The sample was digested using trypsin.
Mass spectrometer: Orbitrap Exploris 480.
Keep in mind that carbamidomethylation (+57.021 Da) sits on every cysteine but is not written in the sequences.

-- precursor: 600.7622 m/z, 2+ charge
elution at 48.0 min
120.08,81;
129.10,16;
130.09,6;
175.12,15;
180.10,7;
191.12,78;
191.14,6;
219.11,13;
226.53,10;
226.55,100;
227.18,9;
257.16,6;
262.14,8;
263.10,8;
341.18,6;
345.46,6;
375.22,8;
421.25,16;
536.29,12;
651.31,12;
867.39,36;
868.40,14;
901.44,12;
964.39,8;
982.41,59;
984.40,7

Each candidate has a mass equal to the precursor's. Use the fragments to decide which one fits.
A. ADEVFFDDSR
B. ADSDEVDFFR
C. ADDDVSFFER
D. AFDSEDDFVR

Which one? D, AFDSEDDFVR. For the b and y ions, the match counts are 1 for A, 1 for B, 1 for C and 7 for D.

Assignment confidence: 99%
Interpreted peaks:
| m/z | ion |
|---|---|
| 175.12 | y1 |
| 421.25 | y3 |
| 536.29 | y4 |
| 651.31 | y5 |
| 867.39 | y7 |
| 982.41 | y8 |
| 219.11 | b2 |
| 257.16 | y2-NH3 |
| 964.39 | y8-H2O |
| 191.12 | a2 |
| 263.10 | int. FD |
| 120.08 | imm F |